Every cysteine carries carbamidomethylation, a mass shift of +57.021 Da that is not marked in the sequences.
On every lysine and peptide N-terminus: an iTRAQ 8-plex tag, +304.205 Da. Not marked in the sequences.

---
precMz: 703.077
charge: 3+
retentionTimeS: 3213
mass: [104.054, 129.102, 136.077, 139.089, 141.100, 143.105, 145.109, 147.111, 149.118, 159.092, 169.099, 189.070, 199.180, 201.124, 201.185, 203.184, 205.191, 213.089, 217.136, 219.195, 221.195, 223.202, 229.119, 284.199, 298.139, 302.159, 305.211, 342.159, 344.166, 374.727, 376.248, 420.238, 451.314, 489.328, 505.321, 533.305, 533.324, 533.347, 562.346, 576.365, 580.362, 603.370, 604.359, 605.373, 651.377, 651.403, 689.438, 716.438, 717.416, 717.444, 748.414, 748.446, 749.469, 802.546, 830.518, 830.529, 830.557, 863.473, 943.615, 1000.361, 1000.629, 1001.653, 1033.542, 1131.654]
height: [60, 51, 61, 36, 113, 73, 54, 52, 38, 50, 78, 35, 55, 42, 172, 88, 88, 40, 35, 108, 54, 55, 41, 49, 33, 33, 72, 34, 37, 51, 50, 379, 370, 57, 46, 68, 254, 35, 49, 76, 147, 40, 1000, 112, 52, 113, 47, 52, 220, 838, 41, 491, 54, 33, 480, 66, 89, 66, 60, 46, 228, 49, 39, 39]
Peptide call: DLAILLGMLDPAEK [almost certain, 99%]
Formula: C81[13C]14H163N21[15N]2O27S
Bond coverage: 13 of 13
From protein: Peroxiredoxin-6 (PRDX6, A0ABI7WE97)
Location: 131-144
Observed mass: 2106.209 Da
Peak labels: 104.054 (imm(M)) | 189.070 (int GM) | 201.124 (int LD-28) | 229.119 (int LD) | 298.139 (int PAE) | 305.211 (tag ion) | 374.727 (y4^2) | 420.238 (b1) | 451.314 (y1) | 505.321 (a2) | 533.324 (b2) | 562.346 (y2-18) | 576.365 (a3) | 580.362 (y2) | 604.359 (b3) | 651.403 (y3) | 717.444 (b4) | 748.446 (y4) | 830.529 (b5) | 863.473 (y5) | 943.615 (b6) | 1000.629 (b7) | 1131.654 (b8)

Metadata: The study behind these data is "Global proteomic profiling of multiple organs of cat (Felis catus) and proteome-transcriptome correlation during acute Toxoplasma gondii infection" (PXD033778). Sampled organism(s): Felis catus. Sample details: time: 7 days post-infection. For digestion, trypsin was used. Instrument: TripleTOF 5600.